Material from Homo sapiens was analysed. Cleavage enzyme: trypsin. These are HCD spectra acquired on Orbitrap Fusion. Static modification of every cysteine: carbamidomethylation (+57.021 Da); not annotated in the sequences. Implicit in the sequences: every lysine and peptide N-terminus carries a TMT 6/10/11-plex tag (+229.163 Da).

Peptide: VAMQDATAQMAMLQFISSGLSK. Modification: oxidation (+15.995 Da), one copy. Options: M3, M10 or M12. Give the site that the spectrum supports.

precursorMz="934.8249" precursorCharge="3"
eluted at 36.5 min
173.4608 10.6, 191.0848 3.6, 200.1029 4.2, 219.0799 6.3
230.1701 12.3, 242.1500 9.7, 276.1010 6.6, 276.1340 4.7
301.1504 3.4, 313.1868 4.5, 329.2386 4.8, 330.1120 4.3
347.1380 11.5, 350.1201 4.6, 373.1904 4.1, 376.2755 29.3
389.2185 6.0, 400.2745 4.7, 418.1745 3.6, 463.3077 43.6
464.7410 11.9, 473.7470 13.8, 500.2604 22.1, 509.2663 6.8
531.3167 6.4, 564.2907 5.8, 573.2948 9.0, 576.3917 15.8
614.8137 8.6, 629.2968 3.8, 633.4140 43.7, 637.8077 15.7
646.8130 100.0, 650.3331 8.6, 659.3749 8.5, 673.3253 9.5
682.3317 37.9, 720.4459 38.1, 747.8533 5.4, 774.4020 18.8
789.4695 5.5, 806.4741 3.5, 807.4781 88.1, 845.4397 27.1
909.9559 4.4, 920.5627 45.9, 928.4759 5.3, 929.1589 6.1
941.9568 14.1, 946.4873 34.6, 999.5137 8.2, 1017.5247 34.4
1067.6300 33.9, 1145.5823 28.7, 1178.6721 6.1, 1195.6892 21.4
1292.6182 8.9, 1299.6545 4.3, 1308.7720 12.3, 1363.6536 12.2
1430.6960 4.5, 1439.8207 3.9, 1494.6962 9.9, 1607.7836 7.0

Putting the modification on M10 matches b10 at 1292.6182, b11 at 1363.6536 and y11 at 1439.8207; putting it on M12 does not. b7 at 946.4873, b8 at 1017.5247 and b9 at 1145.5823 will fit M10 but will not fit M3. M10 is the site: VAMQDATAQM(ox)AMLQFISSGLSK.

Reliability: very high
Interpreted peaks: 191.0848 = int(M(ox)A-CO), 200.1029 = int(AQ), 219.0799 = int(M(ox)A), 230.1701 = whole tag, 242.1500 = int(LQ), 276.1010 = int(QM(ox)), 276.1340 = int(QF), 301.1504 = int(TAQ), 329.2386 = b1, 347.1380 = int(AQM(ox)), 350.1201 = int(M(ox)AM), 373.1904 = int(MLQ), 376.2755 = y1, 389.2185 = int(LQF), 400.2745 = b2, 418.1745 = int(AQM(ox)A), 463.3077 = y2, 531.3167 = b3, 576.3917 = y3, 633.4140 = y4, 659.3749 = b4, 720.4459 = y5, 774.4020 = b5, 789.4695 = y6-H2O, 807.4781 = y6, 845.4397 = b6, 920.5627 = y7, 928.4759 = b7-H2O, 946.4873 = b7, 999.5137 = b8-H2O, 1017.5247 = b8, 1067.6300 = y8, 1145.5823 = b9, 1178.6721 = y9-NH3, 1195.6892 = y9, 1292.6182 = b10, 1299.6545 = b11-CH4SO, 1308.7720 = y10, 1363.6536 = b11, 1430.6960 = b12-CH4SO, 1439.8207 = y11, 1494.6962 = b12, 1607.7836 = b13